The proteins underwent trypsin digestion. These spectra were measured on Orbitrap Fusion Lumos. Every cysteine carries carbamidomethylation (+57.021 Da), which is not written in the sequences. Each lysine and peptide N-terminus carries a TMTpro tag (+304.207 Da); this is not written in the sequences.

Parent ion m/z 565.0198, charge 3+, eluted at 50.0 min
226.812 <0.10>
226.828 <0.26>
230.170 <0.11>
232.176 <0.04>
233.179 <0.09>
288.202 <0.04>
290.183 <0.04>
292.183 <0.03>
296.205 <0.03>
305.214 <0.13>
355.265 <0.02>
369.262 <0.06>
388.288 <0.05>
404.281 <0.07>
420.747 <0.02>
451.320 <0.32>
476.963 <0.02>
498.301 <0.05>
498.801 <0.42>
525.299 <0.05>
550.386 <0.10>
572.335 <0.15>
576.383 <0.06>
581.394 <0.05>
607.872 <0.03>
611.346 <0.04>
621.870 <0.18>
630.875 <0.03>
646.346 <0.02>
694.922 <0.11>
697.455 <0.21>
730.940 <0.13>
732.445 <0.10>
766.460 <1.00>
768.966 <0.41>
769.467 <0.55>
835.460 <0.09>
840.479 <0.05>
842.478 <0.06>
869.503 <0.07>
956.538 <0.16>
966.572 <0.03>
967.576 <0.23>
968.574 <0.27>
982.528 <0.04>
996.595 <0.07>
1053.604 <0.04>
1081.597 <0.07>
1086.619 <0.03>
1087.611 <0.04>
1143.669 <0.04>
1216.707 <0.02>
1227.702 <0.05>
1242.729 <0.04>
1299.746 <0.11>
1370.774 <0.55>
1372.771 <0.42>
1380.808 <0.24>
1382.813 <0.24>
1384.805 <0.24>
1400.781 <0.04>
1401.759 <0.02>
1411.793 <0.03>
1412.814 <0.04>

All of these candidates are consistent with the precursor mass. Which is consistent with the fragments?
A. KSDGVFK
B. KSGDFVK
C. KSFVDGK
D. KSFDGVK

Pick B, KSGDFVK.

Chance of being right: 0.99
Annotated peaks: 305.21 [cleaved tag], 369.26 [b1++], 451.32 [y1], 498.80 [b4++], 550.39 [y2], 572.34 [b5++], 621.87 [b6++], 697.46 [y3], 869.50 [y5], 956.54 [y6], 996.60 [b4], 1143.67 [b5], 1242.73 [b6]